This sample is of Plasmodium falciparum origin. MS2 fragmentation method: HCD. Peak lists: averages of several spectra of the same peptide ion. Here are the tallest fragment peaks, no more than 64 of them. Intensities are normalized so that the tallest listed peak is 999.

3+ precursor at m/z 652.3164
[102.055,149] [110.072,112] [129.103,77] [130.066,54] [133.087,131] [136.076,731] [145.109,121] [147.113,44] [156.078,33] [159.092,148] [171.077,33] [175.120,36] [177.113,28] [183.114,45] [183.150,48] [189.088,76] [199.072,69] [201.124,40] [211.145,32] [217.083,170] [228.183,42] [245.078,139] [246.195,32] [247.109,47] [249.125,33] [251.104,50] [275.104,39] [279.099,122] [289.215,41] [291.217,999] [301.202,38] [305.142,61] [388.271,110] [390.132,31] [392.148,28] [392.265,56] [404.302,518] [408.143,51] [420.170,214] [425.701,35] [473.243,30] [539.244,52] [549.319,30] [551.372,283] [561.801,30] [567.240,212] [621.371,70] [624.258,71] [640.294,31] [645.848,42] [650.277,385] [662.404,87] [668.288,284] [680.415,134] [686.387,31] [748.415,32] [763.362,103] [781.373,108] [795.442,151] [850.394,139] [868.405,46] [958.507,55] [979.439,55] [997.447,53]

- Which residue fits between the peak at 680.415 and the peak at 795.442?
  It works out to 115.027, which fits aspartate (D) (residue mass 115.027).

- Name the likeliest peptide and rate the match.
  1. (itraq4)-C(cam)DFTISEYDEFLK(itraq4) (prob. 0.99)

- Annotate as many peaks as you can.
  291.217 y1 +K(itraq4) | 404.302 y2 +L | 551.372 y3 +F | 680.415 y4 +E | 795.442 y5 +D | 958.507 y6 +Y | 305.142 b1 +(itraq4)-C(cam) | 420.170 b2 +D | 567.240 b3 +F | 668.288 b4 +T | 781.373 b5 +I | 868.405 b6 +S | 997.447 b7 +E | 662.404 y4-H2O | 650.277 b4-H2O | 763.362 b5-H2O | 850.394 b6-H2O | 979.439 b7-H2O | 539.244 a3 | 640.294 a4 | 183.114 int(IS-H2O) | 189.088 int(SE-CO) | 199.072 int(SE-H2O) | 201.124 int(IS) | 217.083 int(SE) | 245.078 int(DE) | 249.125 int(FT) | 251.104 int(YD-CO) | 279.099 int(YD) | 390.132 int(EYD-H2O) | 392.148 int(DEF) | 408.143 int(EYD) | 102.055 imm. E | 136.076 imm. Y | 145.109 cleaved tag

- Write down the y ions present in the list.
  y1, y2, y3, y4, y5 and y6.